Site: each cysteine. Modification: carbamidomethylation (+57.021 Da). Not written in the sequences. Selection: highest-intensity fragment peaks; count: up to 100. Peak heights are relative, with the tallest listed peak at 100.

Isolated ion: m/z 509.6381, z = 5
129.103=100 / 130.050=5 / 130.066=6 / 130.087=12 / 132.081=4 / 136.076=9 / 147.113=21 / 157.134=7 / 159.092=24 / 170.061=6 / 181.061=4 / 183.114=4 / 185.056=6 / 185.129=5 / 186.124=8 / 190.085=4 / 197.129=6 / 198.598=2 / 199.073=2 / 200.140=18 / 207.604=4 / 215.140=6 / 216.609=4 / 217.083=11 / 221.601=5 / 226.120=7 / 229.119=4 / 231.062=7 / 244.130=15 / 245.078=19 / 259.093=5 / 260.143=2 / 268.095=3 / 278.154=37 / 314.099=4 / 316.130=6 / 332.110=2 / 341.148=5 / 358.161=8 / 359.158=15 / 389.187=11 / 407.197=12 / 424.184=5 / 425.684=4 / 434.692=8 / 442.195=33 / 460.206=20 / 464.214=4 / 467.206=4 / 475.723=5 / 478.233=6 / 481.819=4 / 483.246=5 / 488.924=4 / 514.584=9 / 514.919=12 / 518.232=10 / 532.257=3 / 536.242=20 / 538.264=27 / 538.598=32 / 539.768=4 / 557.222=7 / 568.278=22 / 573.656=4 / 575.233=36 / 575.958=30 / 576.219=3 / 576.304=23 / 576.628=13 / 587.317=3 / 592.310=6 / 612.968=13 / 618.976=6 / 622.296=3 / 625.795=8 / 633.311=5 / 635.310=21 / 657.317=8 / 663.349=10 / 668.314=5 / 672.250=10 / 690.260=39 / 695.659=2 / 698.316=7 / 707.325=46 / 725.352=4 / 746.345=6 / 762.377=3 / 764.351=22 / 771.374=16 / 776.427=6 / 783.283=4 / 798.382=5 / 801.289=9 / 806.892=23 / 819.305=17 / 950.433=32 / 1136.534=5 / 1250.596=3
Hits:
  KDDTDDEIAKYDGKWEVEEMK: secure, 99%
Mods: none; Precursor mass error: +6.6 ppm; Explained intensity: 82%; Protein: Calnexin (CANX, P27824); Residues: 90-110; Measured neutral mass: 2543.154 Da; Order not fixed by the main ion series: K1-D2
Ion assignments: [(147.113, "y1"), (278.154, "y2"), (407.197, "y3"), (536.242, "y4"), (635.310, "y5"), (764.351, "y6"), (950.433, "y7"), (475.723, "y7(2+)"), (539.768, "y8(2+)"), (568.278, "y9(2+)"), (625.795, "y10(2+)"), (707.325, "y11(2+)"), (771.374, "y12(2+)"), (514.584, "y12(3+)"), (806.892, "y13(2+)"), (538.264, "y13(3+)"), (575.958, "y14(3+)"), (618.976, "y15(3+)"), (657.317, "y16(3+)"), (695.659, "y17(3+)"), (244.130, "b2"), (359.158, "b3"), (460.206, "b4"), (575.233, "b5"), (690.260, "b6"), (819.305, "b7"), (129.103, "y1-18"), (130.087, "y1-17"), (260.143, "y2-18"), (389.187, "y3-18"), (518.232, "y4-18"), (746.345, "y6-18"), (467.206, "y7-17(2+)"), (698.316, "y11-18(2+)"), (798.382, "y13-17(2+)"), (226.120, "b2-18"), (341.148, "b3-18"), (442.195, "b4-18"), (221.601, "b4-18(2+)"), (557.222, "b5-18"), (672.250, "b6-18"), (801.289, "b7-18"), (157.134, "internal IA-28"), (185.129, "internal IA"), (186.124, "internal GK"), (199.073, "internal DT-18"), (200.140, "internal AK"), (217.083, "internal DT"), (229.119, "internal EV"), (231.062, "internal DD"), (245.078, "internal DE"), (259.093, "internal EE"), (314.099, "internal DDT-18"), (316.130, "internal WE"), (332.110, "internal DDT"), (358.161, "internal DEI"), (464.214, "internal KYDG"), (478.233, "internal AKYD"), (136.076, "Y immonium"), (159.092, "W immonium"), (514.919, "y12(3+) 13C"), (538.598, "y13(3+) 13C")]

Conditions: Organism of origin: Homo sapiens. Digest: trypsin. Acquired with HCD fragmentation.